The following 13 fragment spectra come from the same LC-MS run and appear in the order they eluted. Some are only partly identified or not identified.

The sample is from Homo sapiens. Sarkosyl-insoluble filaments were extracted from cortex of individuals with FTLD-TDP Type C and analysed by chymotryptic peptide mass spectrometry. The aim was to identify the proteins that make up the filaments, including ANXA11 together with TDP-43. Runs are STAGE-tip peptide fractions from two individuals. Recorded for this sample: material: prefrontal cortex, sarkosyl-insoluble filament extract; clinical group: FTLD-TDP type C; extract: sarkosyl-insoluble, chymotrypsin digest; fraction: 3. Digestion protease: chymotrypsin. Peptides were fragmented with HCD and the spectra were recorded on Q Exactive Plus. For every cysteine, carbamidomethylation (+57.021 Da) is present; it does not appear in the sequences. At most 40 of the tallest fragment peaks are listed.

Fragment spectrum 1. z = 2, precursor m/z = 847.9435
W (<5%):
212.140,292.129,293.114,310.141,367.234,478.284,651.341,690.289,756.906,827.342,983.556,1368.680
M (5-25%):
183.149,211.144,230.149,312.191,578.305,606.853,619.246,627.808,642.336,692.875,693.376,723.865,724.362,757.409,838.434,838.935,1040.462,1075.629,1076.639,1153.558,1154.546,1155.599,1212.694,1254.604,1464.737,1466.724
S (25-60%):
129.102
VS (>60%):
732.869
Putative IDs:
#1 TKPITIGRHAHGDQY isolated at M+1, probability 98%
Formula: C74H116N24O22; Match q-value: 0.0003; Organism: Homo sapiens; Observed mass: 1693.872 Da (M+1 peak); Stretches of unproven order: T1-K2, P3-I4, G7-R8, G12-D13
Annotated peaks: 732.87 y(13)^2+; 1464.74 y(13); 619.25 y(5); 724.36 y(13)-NH3^2+; 693.38 b(13)^2+ M+1; 1254.60 y(11); 1040.46 y(9); 230.15 b(2); 838.94 precursor-NH3^2+; 723.87 y(13)-H2O^2+; 183.15 internal PI-CO; 757.41 b(14)^2+ M+1; 692.88 b(13)^2+; 1153.56 y(10); 838.43 precursor-H2O^2+; 312.19 internal PIT; 606.85 b(11)^2+; 211.14 internal PI; 1076.64 b(10) M+1; 1212.69 b(11); 1075.63 b(10); 627.81 y(11)^2+; 827.34 y(7); 756.91 b(14)^2+; 690.29 y(6); 293.11 y(2)-NH3; 212.14 b(2)-H2O; 310.14 y(2); 292.13 y(2)-H2O

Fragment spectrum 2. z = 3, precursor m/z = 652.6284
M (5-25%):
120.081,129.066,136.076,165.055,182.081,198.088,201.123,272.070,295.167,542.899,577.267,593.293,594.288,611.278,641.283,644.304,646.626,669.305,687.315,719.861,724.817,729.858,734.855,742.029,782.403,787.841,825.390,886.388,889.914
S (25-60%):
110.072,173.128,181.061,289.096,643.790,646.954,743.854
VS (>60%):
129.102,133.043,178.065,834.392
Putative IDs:
#1 CQGGDFTRHN[Deamidated]GTGGKSIY, probability 85%
Formula: C81H122N26O29S; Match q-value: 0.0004; Organism: Homo sapiens; Observed mass: 1954.863 Da; Stretches of unproven order: C1-Q2, G3-D5, F6-N10, G11-K15
Annotated peaks: 834.39 y(16)^2+; 133.04 a(1); 289.10 b(2); 173.13 internal SI-CO; 110.07 imm H; 646.95 precursor-NH3^3+; 136.08 imm Y; 182.08 y(1); 272.07 b(2)-NH3; 201.12 internal SI; 787.84 b(15)^2+; 120.08 imm F; 889.91 y(17)-NH3^2+; 295.17 y(2); 646.63 precursor-H2O^3+; 825.39 y(16)-H2O^2+; 782.40 y(8); 719.86 y(13)^2+

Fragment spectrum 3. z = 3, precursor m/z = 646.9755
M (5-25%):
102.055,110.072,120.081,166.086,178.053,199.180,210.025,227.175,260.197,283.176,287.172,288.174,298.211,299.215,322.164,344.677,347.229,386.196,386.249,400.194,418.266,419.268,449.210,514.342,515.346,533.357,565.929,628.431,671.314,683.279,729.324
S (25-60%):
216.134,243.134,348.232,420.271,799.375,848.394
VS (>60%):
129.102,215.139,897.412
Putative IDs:
#1 LEPGKECVQPATKSCSF isolated at M+1, probability 90%
Formula: C82H132N22O28S2; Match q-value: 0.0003; Organism: Homo sapiens; Observed mass: 1937.905 Da (M+1 peak); Stretches of unproven order: L1-E2, P3-Q9, P10-A11, T12-S16
Annotated peaks: 897.41 y(8); 215.14 a(2); 848.39 y(15)^2+; 243.13 b(2); 449.21 y(8)^2+; 671.31 internal PGKECV; 729.32 y(6); 283.18 internal PGK; 120.08 imm F; 565.93 y(15)^3+; 102.06 imm E; 166.09 y(1)

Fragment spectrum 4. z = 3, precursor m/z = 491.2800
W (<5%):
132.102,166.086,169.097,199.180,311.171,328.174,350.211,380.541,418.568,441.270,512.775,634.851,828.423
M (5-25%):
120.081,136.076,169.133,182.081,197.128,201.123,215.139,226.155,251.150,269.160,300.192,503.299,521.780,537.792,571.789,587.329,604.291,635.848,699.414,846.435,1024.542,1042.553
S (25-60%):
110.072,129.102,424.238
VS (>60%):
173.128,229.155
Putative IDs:
#1 SLPVNKTDTSKAPL isolated at M+1, probability 90%
Formula: C64H111N17O22; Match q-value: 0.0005; Organism: Homo sapiens; Observed mass: 1470.818 Da (M+1 peak); Stretches of unproven order: S1-L2, N5-K11
Annotated peaks: 173.13 a(2); 229.16 y(2); 424.24 y(12)^3+; 169.13 internal PV-CO; 201.12 b(2); 635.85 y(12)^2+; 197.13 internal PV; 587.33 y(11)^2+; 537.79 y(10)^2+; 300.19 y(3); 311.17 internal PVN; 132.10 y(1); 169.10 internal AP

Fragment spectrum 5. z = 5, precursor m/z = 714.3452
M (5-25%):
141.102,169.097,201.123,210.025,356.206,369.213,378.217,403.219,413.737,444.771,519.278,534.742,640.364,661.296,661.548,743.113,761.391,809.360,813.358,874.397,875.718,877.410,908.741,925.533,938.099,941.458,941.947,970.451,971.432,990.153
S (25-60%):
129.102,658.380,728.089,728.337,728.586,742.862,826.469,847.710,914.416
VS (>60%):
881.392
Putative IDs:
#1 LSKDLTPAVTDNDEADKKAGQATEGHCPRQQW isolated at M+1, probability 90%
Formula: C149H236N46O54S; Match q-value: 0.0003; Organism: Homo sapiens; Observed mass: 3566.690 Da (M+1 peak); Stretches of unproven order: L1-S2, K3-T6, N12-D16, A19-E24, G25-H26, C27-W32
Annotated peaks: 881.39 y(23)^3+; 826.47 b(8); 847.71 y(22)^3+; 658.38 b(6); 914.42 y(24)^3+; 169.10 internal PA; 809.36 y(21)^3+; 874.40 y(6); 201.12 b(2); 640.36 b(6)-H2O; 938.10 y(25)^3+; 813.36 y(14)^2+; 941.46 y(16)^2+; 877.41 y(15)^2+; 369.21 b(7)-H2O^2+; 378.22 b(7)^2+; 413.74 b(8)^2+; 141.10 internal PA-CO; 970.45 y(26)^3+; 925.53 b(9); 534.74 y(8)^2+

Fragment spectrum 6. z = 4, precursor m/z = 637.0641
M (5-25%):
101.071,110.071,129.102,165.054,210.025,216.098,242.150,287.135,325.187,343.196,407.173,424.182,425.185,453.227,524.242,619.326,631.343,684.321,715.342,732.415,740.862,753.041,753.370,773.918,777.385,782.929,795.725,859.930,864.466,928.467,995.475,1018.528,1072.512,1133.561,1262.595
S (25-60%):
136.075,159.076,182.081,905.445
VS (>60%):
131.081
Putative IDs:
#1 SAGAICQHGGLTKEDLPQRPSSAY isolated at M+2, probability 99%
Formula: C107H171N33O37S; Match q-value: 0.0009; Organism: Homo sapiens; Observed mass: 2544.227 Da (M+2 peak); Stretches of unproven order: S1-A2, C6-Q7, G9-K13, P17-A23
Annotated peaks: 131.08 a(2); 905.45 y(8); 159.08 b(2); 182.08 y(1); 136.08 imm Y; 216.10 b(3); 795.73 y(22)^3+; 453.23 y(8)^2+; 1018.53 y(9); 753.37 y(20)^3+ M+1; 928.47 y(17)^2+; 1133.56 y(10); 110.07 imm H; 101.07 imm Q; 859.93 y(16)^2+; 1072.51 y(19)^2+; 287.14 b(4); 242.15 internal GAI; 1262.60 y(11); 753.04 y(20)^3+; 715.34 y(19)^3+

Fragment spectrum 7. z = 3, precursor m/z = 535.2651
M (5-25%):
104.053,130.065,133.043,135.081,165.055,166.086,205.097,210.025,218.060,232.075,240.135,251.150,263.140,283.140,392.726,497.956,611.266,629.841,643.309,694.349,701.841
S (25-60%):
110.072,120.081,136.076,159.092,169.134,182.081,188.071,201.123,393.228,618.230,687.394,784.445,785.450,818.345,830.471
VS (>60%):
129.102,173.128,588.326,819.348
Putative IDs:
#1 SIREGCDPVNRLW isolated at M+2, probability 90%
Formula: C68H108N22O21S; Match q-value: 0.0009; Organism: Homo sapiens; Observed mass: 1602.773 Da (M+2 peak); Stretches of unproven order: S1-I2, R3-D7, N10-L12
Annotated peaks: 173.13 a(2); 588.33 y(4); 819.35 b(7) M+1; 818.35 b(7); 785.45 y(6) M+1; 784.45 y(6); 687.39 y(5); 159.09 imm W; 201.12 b(2); 393.23 y(6)^2+ M+1; 392.73 y(6)^2+; 133.04 imm C(cam); 205.10 y(1); 263.14 b(5)-H2O^2+

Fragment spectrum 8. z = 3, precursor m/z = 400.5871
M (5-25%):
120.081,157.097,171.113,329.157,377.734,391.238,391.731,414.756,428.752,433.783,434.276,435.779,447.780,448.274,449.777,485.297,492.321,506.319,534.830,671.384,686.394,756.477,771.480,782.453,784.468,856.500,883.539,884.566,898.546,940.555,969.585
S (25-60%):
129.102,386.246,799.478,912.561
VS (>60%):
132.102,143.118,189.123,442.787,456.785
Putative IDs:
#1 KSINRSLIVGL, probability 99%
Formula: C53H98N16O15; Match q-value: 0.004; Organism: Homo sapiens; Observed mass: 1198.739 Da; Stretches of unproven order: K1-S6
Annotated peaks: 132.10 y(1); 189.12 y(2); 456.79 b(8)^2+; 129.10 internal VG-CO; 799.48 b(7); 912.56 b(8); 391.73 b(7)-NH3^2+; 534.83 b(10)^2+; 171.11 y(2)-H2O; 391.24 b(7)-H2O^2+; 884.57 a(8); 506.32 b(9)^2+; 448.27 b(8)-NH3^2+; 771.48 a(7); 447.78 b(8)-H2O^2+; 782.45 b(7)-NH3; 157.10 internal VG; 686.39 b(6)

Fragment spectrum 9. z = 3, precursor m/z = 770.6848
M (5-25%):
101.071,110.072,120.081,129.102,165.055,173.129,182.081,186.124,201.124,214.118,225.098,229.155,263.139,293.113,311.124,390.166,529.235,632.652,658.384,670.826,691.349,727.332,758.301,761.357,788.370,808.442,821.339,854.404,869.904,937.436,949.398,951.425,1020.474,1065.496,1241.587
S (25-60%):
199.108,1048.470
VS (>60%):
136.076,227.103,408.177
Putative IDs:
#1 ARADDYEQVKNVADYYPEY isolated at M+1, probability 99%
Formula: C103H145N25O36; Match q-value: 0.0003; Organism: Homo sapiens; Observed mass: 2309.033 Da (M+1 peak); Stretches of unproven order: A1-D5, Y6-E7, K10-D14
Annotated peaks: 408.18 y(3); 227.10 internal PE; 136.08 imm Y; 1048.47 b(9); 199.11 internal PE-CO; 949.40 b(8); 293.11 y(2)-H2O; 182.08 y(1); 1020.47 a(9); 788.37 b(14)^2+; 821.34 b(7); 529.24 b(5); 390.17 y(3)-H2O; 869.90 b(15)^2+; 951.43 b(16)^2+; 311.12 y(2); 214.12 internal NV; 186.12 internal NV-CO; 101.07 imm Q

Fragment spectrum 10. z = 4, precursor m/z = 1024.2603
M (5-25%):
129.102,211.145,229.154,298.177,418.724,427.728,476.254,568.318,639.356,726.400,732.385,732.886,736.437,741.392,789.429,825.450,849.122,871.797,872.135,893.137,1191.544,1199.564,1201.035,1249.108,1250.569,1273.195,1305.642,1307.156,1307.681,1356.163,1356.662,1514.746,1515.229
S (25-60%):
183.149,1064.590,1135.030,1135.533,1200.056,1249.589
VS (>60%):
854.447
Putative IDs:
#1 NPRTVASQPISTQTLVEGENDEQSSTDQASAIKTKNVF isolated at M+3, probability 75%
#2 NPRTVASQPISTQTLVEGEN[Deamidated]DEQSSTDQASAIKTKNVF isolated at M+2, probability 10%
Organism: Homo sapiens; Observed mass: 4093.012 Da (M+3 peak)
Annotated peaks under the best match: 854.45 b(8); 1135.53 y(21)^2+ M+1; 1200.06 y(22)^2+ M+1; 1064.59 b(10); 183.15 internal PI-CO; 1135.03 y(21)^2+; 1356.66 y(25)^2+ M+1; 1199.56 y(22)^2+; 736.44 y(6); 1249.11 y(23)^2+; 741.39 b(14)^2+; 639.36 b(6); 476.25 b(9)^2+; 732.89 b(14)-NH3^2+; 1305.64 y(24)^2+; 732.39 b(14)-H2O^2+; 789.43 b(15)-NH3^2+; 1356.16 y(25)^2+; 427.73 b(8)^2+; 568.32 b(5); 418.72 b(8)-H2O^2+; 726.40 b(7); 211.15 internal PI; 298.18 internal PIS

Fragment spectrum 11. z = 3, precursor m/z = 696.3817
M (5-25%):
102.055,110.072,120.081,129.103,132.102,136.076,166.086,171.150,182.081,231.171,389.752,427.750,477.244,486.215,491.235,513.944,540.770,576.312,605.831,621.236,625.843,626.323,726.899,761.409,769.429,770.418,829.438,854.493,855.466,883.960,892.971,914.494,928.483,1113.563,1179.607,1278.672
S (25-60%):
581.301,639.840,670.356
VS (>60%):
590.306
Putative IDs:
#1 RKVLEPMPSTAEISTSGAVL isolated at M+1, probability 90%
Formula: C90H156N24O30S; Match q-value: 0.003; Organism: Homo sapiens; Observed mass: 2086.123 Da (M+1 peak); Stretches of unproven order: R1-M7, P8-A11, T15-G17
Annotated peaks: 670.36 b(12)^2+; 928.48 b(18)^2+; 770.42 b(14)^2+; 726.90 b(13)^2+; 132.10 y(1); 892.97 b(17)^2+; 231.17 y(2); 883.96 b(17)-H2O^2+; 854.49 b(7); 427.75 b(7)^2+; 761.41 b(14)-H2O^2+; 102.06 imm E; 605.83 b(11)^2+

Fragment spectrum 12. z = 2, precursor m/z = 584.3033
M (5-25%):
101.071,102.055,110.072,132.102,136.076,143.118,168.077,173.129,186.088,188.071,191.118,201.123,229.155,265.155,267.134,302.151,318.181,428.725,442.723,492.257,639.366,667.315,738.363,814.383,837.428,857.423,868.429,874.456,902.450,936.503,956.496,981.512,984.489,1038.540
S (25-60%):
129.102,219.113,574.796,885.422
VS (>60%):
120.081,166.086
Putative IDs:
#1 QGLNDRFAVF isolated at M+1, probability 99%
Formula: C53H79N15O15; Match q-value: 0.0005; Organism: Homo sapiens; Observed mass: 1166.592 Da (M+1 peak); Stretches of unproven order: N4-D5, R6-A8
Annotated peaks: 120.08 imm F; 166.09 y(1); 574.80 precursor-H2O^2+; 885.42 b(8)-NH3; 219.11 internal FA; 442.72 b(8)-H2O^2+; 868.43 y(7); 814.38 b(7)-NH3; 984.49 b(9)-NH3; 667.32 b(6)-NH3; 902.45 b(8); 265.16 y(2); 492.26 b(9)-H2O^2+; 186.09 b(2); 981.51 y(8); 191.12 internal FA-CO; 168.08 b(2)-H2O; 1038.54 y(9); 101.07 a(1); 318.18 y(3)-H2O; 874.46 a(8); 639.37 y(5)

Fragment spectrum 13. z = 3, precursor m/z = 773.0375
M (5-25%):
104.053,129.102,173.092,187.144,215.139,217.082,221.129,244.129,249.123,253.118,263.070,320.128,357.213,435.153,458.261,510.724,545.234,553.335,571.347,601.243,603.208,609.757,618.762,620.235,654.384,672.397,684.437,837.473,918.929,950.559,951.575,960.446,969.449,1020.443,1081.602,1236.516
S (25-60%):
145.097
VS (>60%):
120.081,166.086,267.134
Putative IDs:
#1 TAM[Oxidation]DNASKNASEMIDKLTLTF, probability 99%
Formula: C97H161N25O36S2; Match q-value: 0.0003; Organism: Homo sapiens; Observed mass: 2316.091 Da; Stretches of unproven order: T1-A2, N5-A6, S7-A10, S11-E12, D15-L17
Annotated peaks: 166.09 y(1); 267.13 y(2); 120.08 imm F; 145.10 a(2); 173.09 b(2); 837.47 y(7); 215.14 internal LT; 950.56 y(8); 187.14 internal LT-CO; 609.76 b(12)-H2O^2+; 104.05 imm M; 960.45 b(18)-H2O^2+; 618.76 b(12)^2+; 249.12 y(2)-H2O; 1236.52 b(12); 1020.44 b(10); 244.13 internal DK; 263.07 internal M[Oxidation]D; 620.24 b(6); 969.45 b(18)^2+; 510.72 b(10)^2+; 1081.60 y(9); 458.26 internal DKLT; 435.15 b(4); 603.21 b(6)-NH3; 918.93 b(17)^2+; 357.21 internal IDK; 545.23 b(11)-H2O^2+; 320.13 b(3); 217.08 internal SE